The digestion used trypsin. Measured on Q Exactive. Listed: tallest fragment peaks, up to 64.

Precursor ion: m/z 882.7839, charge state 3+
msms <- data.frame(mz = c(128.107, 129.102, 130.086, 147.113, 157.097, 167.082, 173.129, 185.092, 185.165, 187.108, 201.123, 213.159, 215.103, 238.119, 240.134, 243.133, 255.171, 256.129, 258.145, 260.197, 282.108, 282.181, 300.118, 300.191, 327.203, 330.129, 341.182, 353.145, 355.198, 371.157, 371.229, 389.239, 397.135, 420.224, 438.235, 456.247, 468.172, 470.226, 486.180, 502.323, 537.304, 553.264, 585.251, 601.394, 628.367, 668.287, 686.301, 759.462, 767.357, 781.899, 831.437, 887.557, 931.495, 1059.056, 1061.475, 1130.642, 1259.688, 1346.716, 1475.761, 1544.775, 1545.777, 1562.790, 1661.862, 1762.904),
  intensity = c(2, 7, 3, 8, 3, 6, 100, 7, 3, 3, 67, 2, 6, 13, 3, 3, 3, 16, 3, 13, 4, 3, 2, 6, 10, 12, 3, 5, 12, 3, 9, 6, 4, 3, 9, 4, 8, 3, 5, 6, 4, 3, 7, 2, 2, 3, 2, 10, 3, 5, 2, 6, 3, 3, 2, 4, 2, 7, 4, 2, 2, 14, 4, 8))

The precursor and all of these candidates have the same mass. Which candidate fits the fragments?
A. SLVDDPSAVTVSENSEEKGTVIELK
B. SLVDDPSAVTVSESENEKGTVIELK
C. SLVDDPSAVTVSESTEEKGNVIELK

B
Matched b and y ion counts: 18 for A, 20 for B and 17 for C.

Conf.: 99%
Fragment matches:
y(1)-18: 129.102
y(1)-17: 130.086
y(1): 147.113
internal-PS-28: 157.097
internal-PS-18: 167.082
a(2): 173.129
internal-PS: 185.092
internal-LV-28: 185.165
internal-VS: 187.108
b(2): 201.123
internal-LV: 213.159
internal-VD: 215.103
internal-PSA-18: 238.119
internal-EK-18: 240.134
internal-IE: 243.133
internal-PSA: 256.129
internal-EK: 258.145
y(2): 260.197
internal-DPS-18: 282.108
b(3)-18: 282.181
internal-DPS: 300.118
b(3): 300.191
internal-VDD: 330.129
internal-PSAV: 355.198
internal-DPSA: 371.157
y(3)-18: 371.229
y(3): 389.239
internal-PSAVT: 456.247
y(4): 502.323
y(5): 601.394
y(7): 759.462
b(8)-18: 767.357
y(14)^2: 781.899
y(15)^2: 831.437
y(8): 887.557
y(17)^2: 931.495
y(20)^2: 1059.056
y(10): 1130.642
y(11): 1259.688
y(12): 1346.716
y(13): 1475.761
y(14)-18: 1544.775
y(14)-17: 1545.777
y(14): 1562.790
y(15): 1661.862
y(16): 1762.904